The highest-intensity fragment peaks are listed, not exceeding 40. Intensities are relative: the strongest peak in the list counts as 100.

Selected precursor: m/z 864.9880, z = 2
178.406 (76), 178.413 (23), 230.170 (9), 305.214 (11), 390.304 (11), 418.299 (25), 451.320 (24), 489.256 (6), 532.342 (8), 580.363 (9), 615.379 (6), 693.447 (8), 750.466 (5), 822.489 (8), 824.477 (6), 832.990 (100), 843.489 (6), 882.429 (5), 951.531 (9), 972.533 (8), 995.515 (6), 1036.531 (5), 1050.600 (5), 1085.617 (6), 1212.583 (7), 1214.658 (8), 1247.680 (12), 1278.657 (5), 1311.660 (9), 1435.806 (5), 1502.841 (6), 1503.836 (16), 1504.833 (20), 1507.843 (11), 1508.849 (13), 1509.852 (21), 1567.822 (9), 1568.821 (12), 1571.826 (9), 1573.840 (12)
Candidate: [TMTpro]-INM[Oxidation]VEELEK[TMTpro] (confidence 0.99)
Intensity explained: 49%; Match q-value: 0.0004; Organism: Homo sapiens; Precursor neutral mass: 1727.961 Da; Order taken from the database: none
Annotated peaks: y1 +K[TMTpro] at 451.320 | y2 +E at 580.363 | y3 +L at 693.447 | y4 +E at 822.489 | y5 +E at 951.531 | y6 +V at 1050.600 | b1 +[TMTpro]-I at 418.299 | b2 +N at 532.342 | b6 at 1036.531 | b8 +LE at 1278.657 | y8-64 at 1247.680 | b3-64 at 615.379 | b5-64 at 843.489 | b6-64 at 972.533 | b7-64 at 1085.617 | b8-64 at 1214.658 | a1 at 390.304 | prec-64^2 at 832.990 | tag ion at 305.214

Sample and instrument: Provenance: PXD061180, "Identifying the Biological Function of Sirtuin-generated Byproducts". Sampled organism(s): Homo sapiens. Sample details: strain: HCT116; material: cell lysate; extract: soluble fraction after 48-58 °C heat gradient; multiplexed treatments: water control, O-acetyl-ADP-ribose, ADP-ribose, nicotinamide, NAD, AMP (1 mM each). enzyme=trypsin. Fragmentation by HCD; spectra measured on Orbitrap Fusion Lumos.